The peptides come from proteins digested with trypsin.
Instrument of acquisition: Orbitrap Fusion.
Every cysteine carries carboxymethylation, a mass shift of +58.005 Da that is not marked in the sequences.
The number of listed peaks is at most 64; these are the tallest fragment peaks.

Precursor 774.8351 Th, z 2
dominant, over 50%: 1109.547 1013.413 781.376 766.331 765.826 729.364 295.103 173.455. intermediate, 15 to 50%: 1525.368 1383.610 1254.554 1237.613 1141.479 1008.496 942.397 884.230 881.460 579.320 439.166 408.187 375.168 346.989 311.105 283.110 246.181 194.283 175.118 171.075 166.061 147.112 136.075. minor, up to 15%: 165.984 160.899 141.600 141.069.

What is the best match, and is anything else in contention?
(fo)-HELQANCYEEVK (0.85) / other (0.15)

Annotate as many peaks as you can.
imm. Y 136.075 | y1 147.112 | b1 166.061 | y2 246.181 | b2 295.103 | b3 408.187 | prec-H2O(2+) 765.826 | prec-H2O(2+) isotope 766.331 | y8 1013.413 | y9 1141.479 | y10 1254.554 | y11 1383.610

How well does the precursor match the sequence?
Calculated m/z 774.8354 implies an error of -0.4 ppm.